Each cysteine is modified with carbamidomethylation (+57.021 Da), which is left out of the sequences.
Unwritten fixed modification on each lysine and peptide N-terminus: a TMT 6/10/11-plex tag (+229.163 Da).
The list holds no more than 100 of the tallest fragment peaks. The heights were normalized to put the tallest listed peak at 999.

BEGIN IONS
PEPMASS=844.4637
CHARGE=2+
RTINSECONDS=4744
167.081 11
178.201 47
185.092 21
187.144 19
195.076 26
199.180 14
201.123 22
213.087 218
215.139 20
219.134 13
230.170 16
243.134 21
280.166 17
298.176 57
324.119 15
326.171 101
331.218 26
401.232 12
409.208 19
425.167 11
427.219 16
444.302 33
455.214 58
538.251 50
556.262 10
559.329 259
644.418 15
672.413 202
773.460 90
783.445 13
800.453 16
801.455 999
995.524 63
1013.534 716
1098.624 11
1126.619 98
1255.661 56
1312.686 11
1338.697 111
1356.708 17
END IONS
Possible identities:
1. TIDIEPDIETLLS, 99%
Modifications: only the fixed ones; Monoisotopic mass: 1686.9130 Da; Precursor error: -0.1 ppm; Explained intensity: 91%; Backbone bonds with an ion: 10 of 12; Protein's organism: Mus musculus; Cleavage: one end was not made by the enzyme; Stretches of unproven order: P6-D7, L12-S13
Ion assignments:
  801.455 b5
  1013.534 b7
  559.329 b3
  213.087 internal-PD
  672.413 b4
  1338.697 b10-18
  326.171 internal-PDI
  1126.619 b8
  773.460 a5
  995.524 b7-18
  455.214 internal-DIEP
  1255.661 b9
  444.302 b2
  331.218 b1
  201.123 y2-18
  243.134 internal-IE
  185.092 internal-PD-28
  215.139 internal-TL
  187.144 internal-TL-28
  1356.708 b10
  230.170 whole tag
  644.418 a4
  783.445 b5-18
  219.134 y2
  1098.624 a8
  556.262 internal-PDIET

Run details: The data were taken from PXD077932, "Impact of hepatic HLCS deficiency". organism=Mus musculus. Recorded for this sample: run type: fraction series; material: liver; genotype: Hlcs floxed; time: 24 h fasted; tmt mix: eGFP-injected control and iCre-injected Hlcs liver knockout; fraction: 15. Proteins were cut into peptides with trypsin. Mass spectrometer: Orbitrap Fusion Lumos. Fragmentation method: HCD.